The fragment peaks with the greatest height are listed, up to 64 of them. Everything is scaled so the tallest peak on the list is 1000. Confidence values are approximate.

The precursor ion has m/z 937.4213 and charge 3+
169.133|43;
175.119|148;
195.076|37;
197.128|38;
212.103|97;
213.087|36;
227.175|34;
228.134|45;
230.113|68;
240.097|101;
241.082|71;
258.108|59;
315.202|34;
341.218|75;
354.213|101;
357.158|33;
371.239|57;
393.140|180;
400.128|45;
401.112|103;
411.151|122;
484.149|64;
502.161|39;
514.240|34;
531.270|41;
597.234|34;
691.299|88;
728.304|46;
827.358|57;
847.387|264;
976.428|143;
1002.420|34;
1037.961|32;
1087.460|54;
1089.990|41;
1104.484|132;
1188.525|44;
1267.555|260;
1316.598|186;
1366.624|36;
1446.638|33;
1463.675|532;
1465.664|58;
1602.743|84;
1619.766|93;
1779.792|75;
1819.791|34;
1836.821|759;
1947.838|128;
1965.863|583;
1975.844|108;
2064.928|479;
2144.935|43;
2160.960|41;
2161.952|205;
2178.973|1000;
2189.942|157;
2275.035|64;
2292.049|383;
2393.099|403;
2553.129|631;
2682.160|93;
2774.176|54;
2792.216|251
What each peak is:
mz,ion
175.119,y1+ +R
371.239,y3+ +PV
531.270,y4+ +C[Carbamidomethyl]
691.299,y5+ +C[Carbamidomethyl]
847.387,y7+ +GV
976.428,y8+ +E
1104.484,y9+ +Q
1267.555,y10+ +Y
1366.624,y11+ +V
1463.675,y12+ +P
1619.766,y13+ +R
1779.792,y14+ +C[Carbamidomethyl]
1836.821,y15+ +G
1965.863,y16+ +E
2064.928,y17+ +V
2178.973,y18+ +N
1089.990,y18++
2292.049,y19+ +L
2393.099,y20+ +T
2553.129,y21+ +C[Carbamidomethyl]
2682.160,y22+ +E
258.108,b2+ +QE
354.213,y3-NH3+
514.240,y4-NH3+
1087.460,y9-NH3+
1446.638,y12-NH3+
1602.743,y13-NH3+
1819.791,y15-NH3+
1947.838,y16-H2O+
2160.960,y18-H2O+
2161.952,y18-NH3+
2275.035,y19-NH3+
1188.525,y20-NH3++
240.097,b2-H2O+
241.082,b2-NH3+
400.128,b3-H2O+
401.112,b3-NH3+
502.161,b4-NH3+
728.304,b6-H2O+
827.358,b7-H2O+
1002.420,b17-NH3++
230.113,a2+
169.133,int PV-CO
197.128,int PV
228.134,int LN
357.158,int C[Carbamidomethyl]PV
Assignment: QEC[Carbamidomethyl]TLNVEGC[Carbamidomethyl]RPVYQEGVC[Carbamidomethyl]C[Carbamidomethyl]PVR
Conf.: confident, 99%
Modifications: carbamidomethylation on C3, carbamidomethylation on C10, carbamidomethylation on C19 and carbamidomethylation on C20; Monoisotopic mass: 2809.2404 Da; Share of listed intensity explained: 83%; Observed mass: 2809.242 Da; Stretches of unproven order: G17-V18, P21-V22

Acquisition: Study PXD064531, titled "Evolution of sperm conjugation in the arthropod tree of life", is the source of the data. The sample: organism: Cuerna striata; material: spermatostyles (pooled from several males); extract: SDS-PAGE gel slice, in-gel tryptic digest; fraction: gel slice 3. The proteins had been digested by trypsin. Tandem mass spectra were obtained on Orbitrap Fusion Lumos.